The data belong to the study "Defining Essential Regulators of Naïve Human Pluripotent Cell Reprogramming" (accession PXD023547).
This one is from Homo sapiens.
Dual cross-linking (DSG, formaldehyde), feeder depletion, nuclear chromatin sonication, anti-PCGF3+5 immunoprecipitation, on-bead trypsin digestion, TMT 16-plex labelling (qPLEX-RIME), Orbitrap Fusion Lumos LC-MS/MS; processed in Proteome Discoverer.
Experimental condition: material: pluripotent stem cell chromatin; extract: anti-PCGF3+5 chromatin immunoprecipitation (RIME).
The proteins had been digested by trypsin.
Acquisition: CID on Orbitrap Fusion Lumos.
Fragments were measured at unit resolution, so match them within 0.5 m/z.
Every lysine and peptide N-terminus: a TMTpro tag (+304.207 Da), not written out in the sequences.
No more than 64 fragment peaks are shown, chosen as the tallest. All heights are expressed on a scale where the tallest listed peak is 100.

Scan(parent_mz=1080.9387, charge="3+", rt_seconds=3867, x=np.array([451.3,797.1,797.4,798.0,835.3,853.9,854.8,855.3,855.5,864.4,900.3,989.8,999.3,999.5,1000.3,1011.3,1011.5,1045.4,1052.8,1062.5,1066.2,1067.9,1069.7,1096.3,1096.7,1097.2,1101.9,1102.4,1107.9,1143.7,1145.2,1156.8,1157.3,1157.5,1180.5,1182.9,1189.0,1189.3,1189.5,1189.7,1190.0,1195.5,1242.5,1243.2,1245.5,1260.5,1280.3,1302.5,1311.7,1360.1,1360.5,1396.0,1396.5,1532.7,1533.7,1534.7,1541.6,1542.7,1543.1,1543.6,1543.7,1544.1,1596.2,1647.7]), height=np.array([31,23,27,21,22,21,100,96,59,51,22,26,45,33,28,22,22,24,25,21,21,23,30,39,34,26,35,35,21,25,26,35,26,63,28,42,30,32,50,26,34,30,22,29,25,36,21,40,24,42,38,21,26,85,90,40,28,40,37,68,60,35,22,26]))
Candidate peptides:
* NGFIQS[Dehydrated]LKDDPSQSANLLAEAK, probability 20%
* NGFIQSLKD[Dehydrated]DPSQSANLLAEAK, probability 15%
Positional isomers that this scan does not fully resolve.
Measured neutral mass: 3239.794 Da
Annotation, assuming the first: y1 +K at 451.3, y5 at 835.3, y7 +NL at 1062.5, y12 at 1532.7, y13 +D at 1647.7, y17^2+ at 1189.5, b5 at 864.4, b9^2+ at 797.4, b10^2+ +D at 855.3, b13^2+ +PSQ at 1011.3, b18^2+ at 1260.5, b20^2+ +AE at 1360.1, b21^2+ +A at 1396.0, y12 iso1 at 1533.7